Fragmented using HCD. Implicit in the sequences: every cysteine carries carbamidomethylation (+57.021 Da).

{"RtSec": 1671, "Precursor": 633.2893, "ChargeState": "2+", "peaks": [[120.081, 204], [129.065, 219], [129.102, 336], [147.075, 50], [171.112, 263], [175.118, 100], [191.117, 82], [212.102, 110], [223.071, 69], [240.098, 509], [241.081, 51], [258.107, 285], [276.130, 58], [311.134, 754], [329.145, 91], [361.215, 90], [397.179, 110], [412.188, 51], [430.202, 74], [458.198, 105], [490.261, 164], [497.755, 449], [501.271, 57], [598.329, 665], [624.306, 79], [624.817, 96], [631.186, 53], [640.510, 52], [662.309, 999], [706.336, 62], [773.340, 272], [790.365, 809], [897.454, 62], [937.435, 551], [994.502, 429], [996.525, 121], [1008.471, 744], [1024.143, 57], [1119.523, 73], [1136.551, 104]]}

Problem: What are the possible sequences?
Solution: EQAFQGDESVR [confident, 99%]

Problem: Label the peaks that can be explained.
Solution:
y6+	662.309
y7+	790.365
b3-H2O+	311.134
y9+	1008.471
y8+	937.435
b2-H2O+	240.098
b2+	258.107
y7-NH3+	773.340
imm F	120.081
y4+	490.261
b4-H2O+	458.198
y1+	175.118
b3+	329.145
y3+	361.215
b2-NH3+	241.081